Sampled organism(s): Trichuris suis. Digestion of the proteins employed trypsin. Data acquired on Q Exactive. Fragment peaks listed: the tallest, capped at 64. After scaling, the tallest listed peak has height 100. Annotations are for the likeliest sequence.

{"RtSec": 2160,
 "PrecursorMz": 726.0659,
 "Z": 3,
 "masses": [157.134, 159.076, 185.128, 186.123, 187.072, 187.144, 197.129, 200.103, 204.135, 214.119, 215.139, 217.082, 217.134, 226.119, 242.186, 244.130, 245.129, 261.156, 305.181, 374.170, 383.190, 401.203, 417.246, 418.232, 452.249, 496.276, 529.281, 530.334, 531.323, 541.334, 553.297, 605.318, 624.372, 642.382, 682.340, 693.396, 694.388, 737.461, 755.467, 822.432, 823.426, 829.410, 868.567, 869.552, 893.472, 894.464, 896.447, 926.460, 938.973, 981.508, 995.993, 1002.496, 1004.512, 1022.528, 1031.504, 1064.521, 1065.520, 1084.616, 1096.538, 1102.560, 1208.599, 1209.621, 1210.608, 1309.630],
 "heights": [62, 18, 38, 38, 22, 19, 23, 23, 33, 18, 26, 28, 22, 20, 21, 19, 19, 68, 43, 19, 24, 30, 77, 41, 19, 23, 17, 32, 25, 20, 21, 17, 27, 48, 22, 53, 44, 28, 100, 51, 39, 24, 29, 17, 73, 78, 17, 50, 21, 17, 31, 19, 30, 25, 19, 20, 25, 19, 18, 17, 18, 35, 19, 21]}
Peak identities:
261.156: y(2) +NK
417.246: y(4) +GV
530.334: y(5) +L
693.396: y(6) +Y
822.432: y(7) +E
893.472: y(8) +A
242.186: b(2) +LK
541.334: b(5) +GEL
642.382: b(6) +T
755.467: b(7) +I
1084.616: b(10) +LTD
244.130: y(2)-NH3
1004.512: y(9)-NH3
624.372: b(6)-H2O
737.461: b(7)-H2O
401.203: internal GELT
First choice: LKGELTILTDAQAEYLGVNK
Chance of being right: 99%
PTMs: none
Chemical formula: C97H162N24O32
Theoretical neutral mass: 2175.1787 Da
Error: -1.3 ppm
Share of listed intensity explained: 35%
Protein's organism: Trichuris suis
Precursor neutral mass: 2175.176 Da
Apparently also in the isolation window: LANSFSRPEVFPFETFTGK (3+), giving b(2) 185.128, y(2) 204.135, y(3) 305.181, y(4) 452.249, y(5) 553.297, y(6) 682.340, y(7) 829.410, y(8) 926.460, b(9) 1002.496